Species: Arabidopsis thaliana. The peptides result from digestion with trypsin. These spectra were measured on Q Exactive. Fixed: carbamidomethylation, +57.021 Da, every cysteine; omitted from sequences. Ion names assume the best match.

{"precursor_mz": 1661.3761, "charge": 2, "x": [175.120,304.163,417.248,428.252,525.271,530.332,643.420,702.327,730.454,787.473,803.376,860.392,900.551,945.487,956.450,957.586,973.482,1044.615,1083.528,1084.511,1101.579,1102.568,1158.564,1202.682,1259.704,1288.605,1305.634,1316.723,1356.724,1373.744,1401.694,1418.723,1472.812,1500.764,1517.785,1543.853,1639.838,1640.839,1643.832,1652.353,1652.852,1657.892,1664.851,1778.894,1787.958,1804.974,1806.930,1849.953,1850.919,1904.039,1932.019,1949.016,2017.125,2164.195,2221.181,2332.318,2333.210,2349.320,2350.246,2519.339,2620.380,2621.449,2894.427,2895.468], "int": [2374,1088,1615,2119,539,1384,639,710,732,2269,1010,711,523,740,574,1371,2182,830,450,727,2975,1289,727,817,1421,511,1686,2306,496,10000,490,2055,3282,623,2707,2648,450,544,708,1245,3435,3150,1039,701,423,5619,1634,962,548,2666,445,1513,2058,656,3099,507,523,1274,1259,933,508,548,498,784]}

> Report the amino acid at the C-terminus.
R (arginine).

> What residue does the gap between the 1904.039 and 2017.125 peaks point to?
The peaks are 113.086 apart, matching leucine or isoleucine (L/I) with residue mass 113.084.

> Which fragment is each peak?
175.120	y1
304.163	y2
417.248	y3
530.332	y4
643.420	y5
730.454	y6
787.473	y7
900.551	y8
957.586	y9
1044.615	y10
1202.682	y12
1259.704	y13
1316.723	y14
1373.744	y15
1472.812	y16
1543.853	y17
1657.892	y18
1804.974	y19
1904.039	y20
2017.125	y21
2164.195	y22
2221.181	y23
2519.339	y26
428.252	b4
702.327	b6
803.376	b7
860.392	b8
973.482	b9
1158.564	b11
1305.634	b12
1418.723	b13
1517.785	b14
1664.851	b15
1778.894	b16
1849.953	b17
1949.016	b18
1356.724	y15-NH3
1787.958	y19-NH3
525.271	b5-NH3
956.450	b9-NH3
1083.528	b10-H2O
1084.511	b10-NH3
1288.605	b12-NH3
1401.694	b13-NH3
1500.764	b14-NH3
945.487	a9
1652.353	precursor-H2O++
1652.852	precursor-NH3++

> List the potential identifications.
KLADNCTGLQGFLVFNAVGGGTGSGLGSLLLER (confidence 0.99)

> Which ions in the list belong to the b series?
b4, b6, b7, b8, b9, b11, b12, b13, b14, b15, b16, b17 and b18.

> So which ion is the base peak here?
mz=1373.744; ion=y15; description=the last 15 residues (GGGTGSGLGSLLLER), charge 1+

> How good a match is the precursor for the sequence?
Against the calculated m/z of 1661.3666, the error is +5.7 ppm.

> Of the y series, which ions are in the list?
y1, y2, y3, y4, y5, y6, y7, y8, y9, y10, y12, y13, y14, y15, y16, y17, y18, y19, y20, y21, y22, y23 and y26.